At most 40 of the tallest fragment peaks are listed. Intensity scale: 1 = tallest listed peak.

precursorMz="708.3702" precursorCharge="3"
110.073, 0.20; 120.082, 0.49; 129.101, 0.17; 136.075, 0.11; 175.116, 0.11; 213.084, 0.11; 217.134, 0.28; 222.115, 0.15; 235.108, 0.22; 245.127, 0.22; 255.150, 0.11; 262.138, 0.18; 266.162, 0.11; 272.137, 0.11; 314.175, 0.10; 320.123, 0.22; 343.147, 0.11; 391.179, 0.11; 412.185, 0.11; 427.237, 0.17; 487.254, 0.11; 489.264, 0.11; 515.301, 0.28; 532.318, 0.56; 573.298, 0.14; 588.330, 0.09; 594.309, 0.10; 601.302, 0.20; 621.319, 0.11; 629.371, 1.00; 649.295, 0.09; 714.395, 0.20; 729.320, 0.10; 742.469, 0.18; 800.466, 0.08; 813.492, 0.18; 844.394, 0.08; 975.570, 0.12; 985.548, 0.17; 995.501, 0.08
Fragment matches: imm F = 120.082, y1 = 175.116, int(FP-CO) = 217.134, int(FP) = 245.127, int(FGD) = 320.123, y4-NH3 = 515.301, y4 = 532.318, y5 = 629.371, b5-H2O = 649.295, y6 = 742.469, y7 = 813.492, y9 = 985.548
Proposed sequence: EKDFFPGLGFGDAIPPFLR, 90%
Calculated monoisotopic mass: 2122.0888 Da; Error: +0.0 ppm; Matched intensity: 51%; Cleavages seen: 6 of 18; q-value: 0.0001; From protein: Translin-associated factor X-interacting protein 1 (Tsnaxip1, Q99P25); Taxon: Mus musculus; Neutral mass: 2122.089 Da; Order not shown by the fragments: E1-F10, G11-D12, P16-L18

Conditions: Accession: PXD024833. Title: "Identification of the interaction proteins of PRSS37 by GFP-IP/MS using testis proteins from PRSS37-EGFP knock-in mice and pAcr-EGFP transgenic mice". Species of origin: Mus musculus. Testis lysates immunoprecipitated with anti-GFP mAb magnetic beads; SDS elution, TCA precipitation, reduction/alkylation, trypsin digestion; nanoLC C18 90 min gradient on TripleTOF 5600, IDA mode. Sample conditions: material: testis; genotype: PRSS37-EGFP knock-in heterozygous; extract: anti-GFP immunoprecipitation. Proteolytic enzyme: trypsin. Source instrument: TripleTOF 5600.